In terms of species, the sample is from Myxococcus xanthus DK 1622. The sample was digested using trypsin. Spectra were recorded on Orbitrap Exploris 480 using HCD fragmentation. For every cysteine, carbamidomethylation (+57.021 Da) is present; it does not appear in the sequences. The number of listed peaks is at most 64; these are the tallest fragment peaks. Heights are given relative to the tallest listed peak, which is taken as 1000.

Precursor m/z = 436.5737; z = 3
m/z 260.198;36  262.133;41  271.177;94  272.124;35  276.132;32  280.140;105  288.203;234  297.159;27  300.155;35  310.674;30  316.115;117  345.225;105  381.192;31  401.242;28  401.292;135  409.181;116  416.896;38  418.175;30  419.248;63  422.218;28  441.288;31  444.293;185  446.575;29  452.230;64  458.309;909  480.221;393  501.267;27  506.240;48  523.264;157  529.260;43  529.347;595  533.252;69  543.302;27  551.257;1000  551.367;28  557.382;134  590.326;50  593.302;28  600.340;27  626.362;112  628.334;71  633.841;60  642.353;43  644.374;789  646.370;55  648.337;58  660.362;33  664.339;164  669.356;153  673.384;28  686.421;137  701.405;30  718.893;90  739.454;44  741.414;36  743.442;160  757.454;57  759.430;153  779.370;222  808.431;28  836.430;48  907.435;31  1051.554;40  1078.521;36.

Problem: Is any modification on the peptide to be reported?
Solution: Modifications to report: none.

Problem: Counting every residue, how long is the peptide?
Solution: A total of 13 residues.

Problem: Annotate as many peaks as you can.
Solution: 288.203 = y2+ +IR, 401.292 = y3+ +L, 458.309 = y4+ +G, 529.347 = y5+ +A, 644.374 = y6+ +D, 757.454 = y7+ +L, 280.140 = b3+ +AHA, 409.181 = b4+ +E, 480.221 = b5+ +A, 551.257 = b6+ +A, 276.132 = b6++, 664.339 = b7+ +L, 779.370 = b8+ +D, 907.435 = b10+ +AG, 271.177 = y2-NH3+, 441.288 = y4-NH3+, 626.362 = y6-H2O+, 739.454 = y7-H2O+, 262.133 = b3-H2O+, 533.252 = b6-H2O+, 523.264 = a6+, 272.124 = internal AEA, 300.155 = internal ALD

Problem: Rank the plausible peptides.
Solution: AHAEAALDAGLIR
Est. probability: 0.99

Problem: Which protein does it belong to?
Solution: Glycosyl transferase, group 1 (MXAN_2992, Q1D822), residues 325 to 337.